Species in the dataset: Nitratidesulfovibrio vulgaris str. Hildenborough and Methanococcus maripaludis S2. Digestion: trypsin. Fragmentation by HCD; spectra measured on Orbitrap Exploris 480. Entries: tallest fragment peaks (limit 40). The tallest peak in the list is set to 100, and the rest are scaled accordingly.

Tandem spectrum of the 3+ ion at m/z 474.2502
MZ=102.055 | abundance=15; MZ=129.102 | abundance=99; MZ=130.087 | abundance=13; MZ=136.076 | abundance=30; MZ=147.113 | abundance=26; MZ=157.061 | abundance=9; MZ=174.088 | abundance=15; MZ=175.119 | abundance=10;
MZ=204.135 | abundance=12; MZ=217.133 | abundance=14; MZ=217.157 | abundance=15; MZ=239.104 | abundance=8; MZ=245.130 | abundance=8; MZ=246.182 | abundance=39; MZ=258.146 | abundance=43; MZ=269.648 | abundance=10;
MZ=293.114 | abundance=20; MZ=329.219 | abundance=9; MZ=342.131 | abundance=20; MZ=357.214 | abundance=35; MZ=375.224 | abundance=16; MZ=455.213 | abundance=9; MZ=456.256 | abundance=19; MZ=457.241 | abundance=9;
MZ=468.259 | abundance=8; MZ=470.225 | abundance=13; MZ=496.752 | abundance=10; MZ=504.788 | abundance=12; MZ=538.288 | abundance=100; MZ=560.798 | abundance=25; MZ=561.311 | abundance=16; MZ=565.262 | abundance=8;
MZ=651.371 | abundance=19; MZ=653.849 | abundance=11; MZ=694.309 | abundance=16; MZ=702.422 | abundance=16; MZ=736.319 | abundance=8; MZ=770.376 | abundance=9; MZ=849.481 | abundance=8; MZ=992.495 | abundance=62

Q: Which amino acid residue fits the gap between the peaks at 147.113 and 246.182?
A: That is a gap of 99.069, so it matches valine (V) (residue mass 99.068).

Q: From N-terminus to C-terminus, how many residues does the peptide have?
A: Residue count: 12.

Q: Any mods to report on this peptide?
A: The answer is no.

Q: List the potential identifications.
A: NSVKPDEIYEVK, probability 99%

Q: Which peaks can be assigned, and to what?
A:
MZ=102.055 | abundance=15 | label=imm(E); MZ=129.102 | abundance=99 | label=y1-H2O; MZ=130.087 | abundance=13 | label=y1-NH3; MZ=136.076 | abundance=30 | label=imm(Y); MZ=147.113 | abundance=26 | label=y1; MZ=157.061 | abundance=9 | label=n/a; MZ=174.088 | abundance=15 | label=a2; MZ=175.119 | abundance=10 | label=n/a;
MZ=204.135 | abundance=12 | label=n/a; MZ=217.133 | abundance=14 | label=n/a; MZ=217.157 | abundance=15 | label=n/a; MZ=239.104 | abundance=8 | label=n/a; MZ=245.130 | abundance=8 | label=n/a; MZ=246.182 | abundance=39 | label=y2; MZ=258.146 | abundance=43 | label=n/a; MZ=269.648 | abundance=10 | label=y4(2+);
MZ=293.114 | abundance=20 | label=internal YE; MZ=329.219 | abundance=9 | label=n/a; MZ=342.131 | abundance=20 | label=internal PDE; MZ=357.214 | abundance=35 | label=y3-H2O; MZ=375.224 | abundance=16 | label=y3; MZ=455.213 | abundance=9 | label=internal PDEI; MZ=456.256 | abundance=19 | label=n/a; MZ=457.241 | abundance=9 | label=n/a;
MZ=468.259 | abundance=8 | label=n/a; MZ=470.225 | abundance=13 | label=internal KPDE; MZ=496.752 | abundance=10 | label=y8(2+); MZ=504.788 | abundance=12 | label=n/a; MZ=538.288 | abundance=100 | label=y4; MZ=560.798 | abundance=25 | label=y9(2+); MZ=561.311 | abundance=16 | label=n/a; MZ=565.262 | abundance=8 | label=n/a;
MZ=651.371 | abundance=19 | label=y5; MZ=653.849 | abundance=11 | label=y11(2+); MZ=694.309 | abundance=16 | label=n/a; MZ=702.422 | abundance=16 | label=n/a; MZ=736.319 | abundance=8 | label=n/a; MZ=770.376 | abundance=9 | label=b7; MZ=849.481 | abundance=8 | label=n/a; MZ=992.495 | abundance=62 | label=y8

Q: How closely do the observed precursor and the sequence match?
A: The deviation from the calculated m/z of 474.2488 is +3.0 ppm.

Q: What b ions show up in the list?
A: b7.

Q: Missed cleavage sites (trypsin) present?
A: None were missed.